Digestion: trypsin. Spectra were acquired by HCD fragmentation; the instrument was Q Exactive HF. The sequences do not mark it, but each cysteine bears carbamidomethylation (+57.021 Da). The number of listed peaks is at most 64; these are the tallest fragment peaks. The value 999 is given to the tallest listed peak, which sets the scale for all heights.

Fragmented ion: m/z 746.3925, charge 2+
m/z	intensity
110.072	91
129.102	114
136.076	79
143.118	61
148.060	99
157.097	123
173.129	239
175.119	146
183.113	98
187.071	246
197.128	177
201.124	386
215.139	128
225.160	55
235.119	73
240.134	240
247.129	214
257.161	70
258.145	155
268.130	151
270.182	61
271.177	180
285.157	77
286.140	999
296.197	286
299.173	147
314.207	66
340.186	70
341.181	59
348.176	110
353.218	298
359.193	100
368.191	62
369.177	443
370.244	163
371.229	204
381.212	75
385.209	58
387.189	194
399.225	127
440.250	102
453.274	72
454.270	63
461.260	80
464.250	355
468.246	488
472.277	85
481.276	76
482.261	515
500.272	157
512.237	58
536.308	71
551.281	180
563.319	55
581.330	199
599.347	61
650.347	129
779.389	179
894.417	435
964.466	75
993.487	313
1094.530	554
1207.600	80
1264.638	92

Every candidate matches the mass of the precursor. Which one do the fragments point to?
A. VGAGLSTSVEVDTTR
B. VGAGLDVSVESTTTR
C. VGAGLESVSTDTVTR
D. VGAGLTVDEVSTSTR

VGAGLTVDEVSTSTR, option D.

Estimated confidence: probable
Peak labels: 1094.530: y10+, 894.417: y8+, 464.250: y4+, 993.487: y9+, 296.197: int(LTV-H2O), 371.229: int(GLTV), 551.281: y5+, 779.389: y7+, 299.173: int(GAGL), 175.119: y1+, 650.347: y6+, 157.097: b2+, 129.102: a2+, 1264.638: y12+, 285.157: b4+, 481.276: b6-H2O+, 257.161: a4+, 314.207: int(LTV)